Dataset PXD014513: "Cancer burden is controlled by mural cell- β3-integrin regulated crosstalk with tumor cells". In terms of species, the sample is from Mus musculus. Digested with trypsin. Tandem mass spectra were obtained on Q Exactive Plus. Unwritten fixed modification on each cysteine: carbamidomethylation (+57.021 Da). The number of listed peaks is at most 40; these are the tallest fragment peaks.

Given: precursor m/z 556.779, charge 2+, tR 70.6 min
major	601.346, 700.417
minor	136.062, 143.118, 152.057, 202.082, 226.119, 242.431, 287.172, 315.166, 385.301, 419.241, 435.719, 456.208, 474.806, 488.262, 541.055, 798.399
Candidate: SGGIVIS(+79.97)PFR
Confidence: 0.99
Calculated mass: 1111.5427 Da | Backbone bonds with an ion: 3 of 9 | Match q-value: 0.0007 | Taxon: Mus musculus | Residues the ladder does not order: S1-G3, V5-S7, P8-R10
Fragment matches:
mz,ion
202.082,b3
287.172,a4
315.166,b4
419.241,y3
488.262,y4-H3PO4
601.346,y5-H3PO4
700.417,y6-H3PO4
798.399,y6